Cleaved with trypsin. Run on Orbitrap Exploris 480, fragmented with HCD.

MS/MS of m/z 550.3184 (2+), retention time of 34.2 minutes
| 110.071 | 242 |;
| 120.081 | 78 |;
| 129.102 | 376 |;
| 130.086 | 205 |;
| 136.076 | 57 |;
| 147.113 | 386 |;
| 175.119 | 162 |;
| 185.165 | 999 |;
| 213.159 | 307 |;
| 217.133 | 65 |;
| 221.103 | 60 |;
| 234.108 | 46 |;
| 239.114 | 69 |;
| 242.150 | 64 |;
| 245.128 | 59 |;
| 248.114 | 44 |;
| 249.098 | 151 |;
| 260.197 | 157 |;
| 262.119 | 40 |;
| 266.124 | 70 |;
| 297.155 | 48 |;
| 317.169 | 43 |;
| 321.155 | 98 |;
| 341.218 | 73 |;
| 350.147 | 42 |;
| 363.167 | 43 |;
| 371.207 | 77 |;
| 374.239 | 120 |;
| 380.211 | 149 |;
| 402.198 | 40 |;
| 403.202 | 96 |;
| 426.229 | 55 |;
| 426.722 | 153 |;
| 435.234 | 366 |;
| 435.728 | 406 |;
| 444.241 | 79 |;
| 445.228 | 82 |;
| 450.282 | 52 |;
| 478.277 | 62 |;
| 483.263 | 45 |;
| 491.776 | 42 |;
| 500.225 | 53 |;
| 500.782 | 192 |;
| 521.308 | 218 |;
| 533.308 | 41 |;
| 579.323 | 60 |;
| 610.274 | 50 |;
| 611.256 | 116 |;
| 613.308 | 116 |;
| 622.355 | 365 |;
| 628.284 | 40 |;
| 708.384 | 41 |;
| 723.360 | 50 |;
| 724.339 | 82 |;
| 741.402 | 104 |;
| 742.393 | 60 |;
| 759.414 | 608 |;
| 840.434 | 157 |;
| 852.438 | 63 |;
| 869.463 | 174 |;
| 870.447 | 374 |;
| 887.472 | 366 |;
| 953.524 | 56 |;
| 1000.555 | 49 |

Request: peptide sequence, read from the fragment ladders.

Precursor at m/z 550.3184 and 2+, hence neutral mass 1098.622 Da.

The y-ion series, read from the C-terminus, with a start of 19.018 (water plus a proton):
y1 147.113: +128.095 = K
y2 260.197: +113.084 = L/I
y3 374.239: +114.042 = N
y4 521.308: +147.069 = F
y5 622.355: +101.047 = T
y6 759.414: +137.059 = H
y7 887.472: +128.058 = Q
y8 1000.555: +113.083 = L/I
Gap between the last y ion and the whole peptide (MH+): 99.07 = V

From a start of one proton (1.007), the b ions read from the N-terminal end:
b2 213.159: +212.152 = a gap that fits L/I + V (order open)
b3 341.218: +128.059 = Q
b4 478.277: +137.059 = H
b5 579.323: +101.046 = T
b7 840.434: +261.111 = a gap that fits F + N (order open)
b8 953.524: +113.090 = L/I
The last b ion falls 128.09 short of MH+ minus water, which corresponds to K

This spectrum was matched to VIQHTFNLK, which has a computed mass of 1098.619 Da. These steps cannot tell L from I.

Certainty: 0.99
Peak labels: 147.113 y1 | 260.197 y2 | 374.239 y3 | 521.308 y4 | 622.355 y5 | 759.414 y6 | 380.211 y6^2 | 887.472 y7 | 444.241 y7^2 | 1000.555 y8 | 500.782 y8^2 | 213.159 b2 | 341.218 b3 | 478.277 b4 | 579.323 b5 | 840.434 b7 | 953.524 b8 | 129.102 y1-18 | 130.086 y1-17 | 741.402 y6-18 | 742.393 y6-17 | 371.207 y6-18^2 | 869.463 y7-18 | 870.447 y7-17 | 435.234 y7-18^2 | 435.728 y7-17^2 | 491.776 y8-18^2 | 708.384 b6-18 | 185.165 a2 | 450.282 a4 | 221.103 HT-18 internal | 239.114 HT internal | 242.150 IQ internal | 262.119 FN internal | 266.124 QH internal | 363.167 TFN internal | 500.225 HTFN internal | 110.071 imm(H) | 120.081 imm(F)